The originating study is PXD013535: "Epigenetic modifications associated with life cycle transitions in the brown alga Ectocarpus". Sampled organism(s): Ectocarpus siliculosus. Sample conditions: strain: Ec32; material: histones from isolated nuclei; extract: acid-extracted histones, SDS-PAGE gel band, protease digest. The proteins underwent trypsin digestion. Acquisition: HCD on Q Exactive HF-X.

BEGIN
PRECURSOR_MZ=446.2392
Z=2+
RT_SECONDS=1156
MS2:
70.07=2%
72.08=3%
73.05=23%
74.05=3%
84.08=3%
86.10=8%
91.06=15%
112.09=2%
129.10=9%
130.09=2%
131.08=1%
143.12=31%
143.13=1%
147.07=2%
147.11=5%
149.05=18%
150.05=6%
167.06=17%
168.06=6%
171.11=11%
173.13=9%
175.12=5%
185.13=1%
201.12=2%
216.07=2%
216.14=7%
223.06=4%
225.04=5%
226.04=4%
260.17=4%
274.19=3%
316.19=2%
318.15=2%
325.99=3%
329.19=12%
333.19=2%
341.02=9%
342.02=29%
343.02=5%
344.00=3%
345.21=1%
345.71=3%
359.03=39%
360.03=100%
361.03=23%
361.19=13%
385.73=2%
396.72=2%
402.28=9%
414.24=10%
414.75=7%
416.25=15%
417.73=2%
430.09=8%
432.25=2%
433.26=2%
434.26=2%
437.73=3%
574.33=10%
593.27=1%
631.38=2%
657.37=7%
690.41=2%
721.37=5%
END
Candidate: GLM(ox)GDVRK
Match probability: 99%
Modified residues: oxidation on M3
Elemental formula: C36H66N12O12S
Theoretical neutral mass: 890.4644 Da
Bond coverage: 5 of 7
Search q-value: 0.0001
Neutral mass: 890.464 Da
Peak annotations: 143.12 [a2+]; 361.19 [y6++]; 329.19 [y6-CH4SO++]; 171.11 [b2+]; 574.33 [y5+]; 414.24 [prec-CH4SO++]; 402.28 [y3+]; 129.10 [y1-H2O+]; 86.10 [imm L/I]; 657.37 [y6-CH4SO+]; 721.37 [y6+]; 147.11 [y1+]; 72.08 [imm V]; 84.08 [imm K-NH3]; 417.73 [y7++]; 318.15 [b3+]; 385.73 [y7-CH4SO++]; 112.09 [imm R-NH3]; 130.09 [y1-NH3+]